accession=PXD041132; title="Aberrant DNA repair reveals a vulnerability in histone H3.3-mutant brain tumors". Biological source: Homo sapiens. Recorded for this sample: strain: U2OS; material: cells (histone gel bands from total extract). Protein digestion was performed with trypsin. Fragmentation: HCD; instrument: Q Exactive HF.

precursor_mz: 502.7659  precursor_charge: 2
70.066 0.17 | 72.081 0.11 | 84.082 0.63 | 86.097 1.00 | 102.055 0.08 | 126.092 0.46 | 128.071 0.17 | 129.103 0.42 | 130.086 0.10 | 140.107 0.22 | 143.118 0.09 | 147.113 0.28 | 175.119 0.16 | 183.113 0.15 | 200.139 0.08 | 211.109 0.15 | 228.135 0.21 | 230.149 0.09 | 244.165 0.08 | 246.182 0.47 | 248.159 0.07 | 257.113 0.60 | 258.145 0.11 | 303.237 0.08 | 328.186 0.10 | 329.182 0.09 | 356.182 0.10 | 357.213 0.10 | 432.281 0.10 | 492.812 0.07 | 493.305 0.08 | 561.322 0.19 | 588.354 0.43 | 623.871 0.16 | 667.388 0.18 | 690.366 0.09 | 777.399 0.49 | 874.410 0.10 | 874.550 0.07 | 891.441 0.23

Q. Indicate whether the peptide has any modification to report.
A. Yep: propionylation on K6.

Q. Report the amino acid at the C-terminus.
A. K, that is, lysine.

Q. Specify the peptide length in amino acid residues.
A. It has 8 residues.

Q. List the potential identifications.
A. LNSEEK(prop)TK (prob. 90%)

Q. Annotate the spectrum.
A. 84.082 imm(K-NH3); 86.097 imm(L/I); 102.055 imm(E); 129.103 y1-H2O; 130.086 y1-NH3; 147.113 y1; 200.139 a2; 211.109 b2-NH3; 228.135 b2; 230.149 y2-H2O; 248.159 y2; 432.281 y3; 561.322 y4; 690.366 y5; 777.399 y6; 874.410 y7-NH3; 891.441 y7

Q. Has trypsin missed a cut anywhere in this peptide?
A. There are none.